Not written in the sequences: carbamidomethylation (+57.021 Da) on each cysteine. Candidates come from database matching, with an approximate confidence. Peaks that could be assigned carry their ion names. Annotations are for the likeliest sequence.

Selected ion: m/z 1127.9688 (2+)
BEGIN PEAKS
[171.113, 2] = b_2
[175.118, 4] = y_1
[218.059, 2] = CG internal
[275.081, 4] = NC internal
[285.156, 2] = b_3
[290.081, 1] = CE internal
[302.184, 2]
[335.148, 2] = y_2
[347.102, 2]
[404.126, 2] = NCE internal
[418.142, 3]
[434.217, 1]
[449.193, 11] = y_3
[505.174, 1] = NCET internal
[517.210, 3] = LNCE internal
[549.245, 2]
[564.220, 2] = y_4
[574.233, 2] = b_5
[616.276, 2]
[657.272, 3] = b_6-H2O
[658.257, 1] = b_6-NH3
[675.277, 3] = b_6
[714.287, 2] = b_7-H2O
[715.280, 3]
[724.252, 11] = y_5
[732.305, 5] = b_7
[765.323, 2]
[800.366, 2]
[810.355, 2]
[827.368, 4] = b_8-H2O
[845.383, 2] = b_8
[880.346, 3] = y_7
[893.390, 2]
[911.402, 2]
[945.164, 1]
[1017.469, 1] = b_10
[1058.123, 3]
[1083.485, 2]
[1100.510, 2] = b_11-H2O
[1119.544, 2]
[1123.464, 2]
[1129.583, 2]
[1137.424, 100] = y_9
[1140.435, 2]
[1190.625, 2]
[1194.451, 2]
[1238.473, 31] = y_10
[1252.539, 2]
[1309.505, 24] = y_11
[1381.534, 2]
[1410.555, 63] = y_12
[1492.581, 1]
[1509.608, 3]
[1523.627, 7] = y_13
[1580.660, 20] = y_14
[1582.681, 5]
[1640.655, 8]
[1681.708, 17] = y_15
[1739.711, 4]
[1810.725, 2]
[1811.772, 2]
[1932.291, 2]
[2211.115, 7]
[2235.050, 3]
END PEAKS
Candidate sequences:
1. GLNCETGITATPCGVCDNCR, high
Chemical formula: C86H143N29O34S4
Theoretical neutral mass: 2253.9235 Da
Precursor mass error: -0.2 ppm
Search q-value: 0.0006
Precursor neutral mass: 2253.923 Da
Residues whose order the peaks leave open: G1-L2, C4-E5, P12-C13, G14-V15

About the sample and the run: Biological source: Enterobacter cloacae. Conditions of this sample: strain: ATCC 23355; material: cell lysate; extract: streptavidin enrichment of click-labelled proteins. The proteins had been digested by trypsin. The spectra were recorded on Q Exactive Plus. These are deconvoluted peaks, so an ion of higher charge, the precursor included, can appear at its 1+ m/z.